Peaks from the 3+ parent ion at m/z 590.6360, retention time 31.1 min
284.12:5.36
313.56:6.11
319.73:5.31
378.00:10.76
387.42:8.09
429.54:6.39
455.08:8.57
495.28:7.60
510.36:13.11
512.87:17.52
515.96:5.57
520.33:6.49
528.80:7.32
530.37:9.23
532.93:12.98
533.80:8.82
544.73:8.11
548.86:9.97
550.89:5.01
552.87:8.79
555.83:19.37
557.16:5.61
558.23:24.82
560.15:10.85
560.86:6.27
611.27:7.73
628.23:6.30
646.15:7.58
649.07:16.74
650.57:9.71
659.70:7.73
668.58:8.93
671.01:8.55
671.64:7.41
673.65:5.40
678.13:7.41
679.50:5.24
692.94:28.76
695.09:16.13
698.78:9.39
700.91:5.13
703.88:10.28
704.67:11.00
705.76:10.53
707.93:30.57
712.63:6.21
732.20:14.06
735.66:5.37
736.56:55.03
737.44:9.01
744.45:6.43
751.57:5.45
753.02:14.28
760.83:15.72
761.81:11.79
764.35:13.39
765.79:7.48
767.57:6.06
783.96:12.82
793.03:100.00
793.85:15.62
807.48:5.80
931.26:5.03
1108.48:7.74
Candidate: GKLSYTQQM[Oxidation]EDLK[Carbamidomethyl]R
Match confidence: 0.25
Other possibilities: GKLSYTQQM[Oxidation]E[Carbamidomethyl]DLKR [0.20]; GKLSYTQQM[Oxidation]ED[Carbamidomethyl]LKR [0.15]
Same sequence; the site is what is uncertain.
Measured neutral mass: 1768.886 Da
Peak identities under the best match: 532.93 = b13+++; 560.86 = y8++; 611.27 = y9++; 692.94 = y10++; 736.56 = y11++; 783.96 = y12-H2O++; 793.03 = y12++

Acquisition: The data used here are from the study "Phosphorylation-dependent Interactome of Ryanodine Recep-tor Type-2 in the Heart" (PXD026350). The sample was sourced from Mus musculus. Sample details: material: heart ventricle lysate. The digestion used trypsin. Fragmentation by CID; spectra measured on LTQ Orbitrap Discovery. Low-resolution MS/MS; allow 0.5 m/z on fragment masses.